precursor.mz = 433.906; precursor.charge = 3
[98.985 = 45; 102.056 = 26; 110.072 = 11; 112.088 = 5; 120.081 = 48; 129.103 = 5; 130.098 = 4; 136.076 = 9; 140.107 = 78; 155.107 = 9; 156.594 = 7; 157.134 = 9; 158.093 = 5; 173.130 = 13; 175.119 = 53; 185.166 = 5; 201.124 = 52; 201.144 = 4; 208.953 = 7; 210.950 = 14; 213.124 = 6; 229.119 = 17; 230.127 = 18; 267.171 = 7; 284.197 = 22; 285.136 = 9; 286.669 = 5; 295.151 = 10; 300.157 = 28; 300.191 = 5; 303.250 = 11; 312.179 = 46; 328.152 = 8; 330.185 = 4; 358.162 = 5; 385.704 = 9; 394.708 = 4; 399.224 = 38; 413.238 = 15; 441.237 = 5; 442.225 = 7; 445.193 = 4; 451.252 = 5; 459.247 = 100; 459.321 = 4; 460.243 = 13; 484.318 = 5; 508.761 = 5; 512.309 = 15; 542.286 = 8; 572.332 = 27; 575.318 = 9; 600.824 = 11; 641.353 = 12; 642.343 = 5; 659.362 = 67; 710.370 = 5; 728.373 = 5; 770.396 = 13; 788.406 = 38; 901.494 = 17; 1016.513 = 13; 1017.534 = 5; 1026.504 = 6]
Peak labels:
102.056 imm(E)
110.072 imm(H)
112.088 imm(R-NH3)
120.081 imm(F)
156.594 y2++
158.093 y1-NH3
173.130 internal SL-CO
175.119 y1
201.124 internal SL
229.119 internal DL
230.127 y3++
267.171 b2-NH3
284.197 b2
285.136 internal FH
286.669 y4++
295.151 y2-NH3
300.157 internal K[Propionyl]D
312.179 y2
330.185 y5++
358.162 internal DLE
385.704 y6-H2O++
394.708 y6++
399.224 b3
413.238 internal K[Propionyl]DL
441.237 y3-H2O
442.225 y3-NH3
445.193 internal DLES
451.252 y7++
459.247 y3
484.318 a4
508.761 y8++
512.309 b4
542.286 internal K[Propionyl]DLE
572.332 y4
600.824 y9++
641.353 b5
642.343 y5-NH3
659.362 y5
710.370 b6-H2O
770.396 y6-H2O
788.406 y6
901.494 y7
1016.513 y8
Peptide call: VK[Propionyl]DLESLFHR [good, 90%]
Modifications: propionylation on K2
Calculated mass: 1298.6983 Da
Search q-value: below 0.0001
Measured neutral mass: 1298.696 Da
Order taken from the database: none

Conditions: organism=Homo sapiens. The study asks how pediatric glioma histone H3.3 mutations (K27M, G34R, G34V) affect histone modifications alongside aberrant DNA repair. U2OS cells expressing SNAP-tagged wild-type or mutant H3.3 were extracted, and histone bands were profiled for post-translational modifications by label-free LC-MS/MS, with solvent blanks included. Conditions of this sample: strain: U2OS; material: cells (histone gel bands from total extract). Protease used: trypsin. The peptide ions were fragmented by HCD; the mass spectrometer was Q Exactive HF.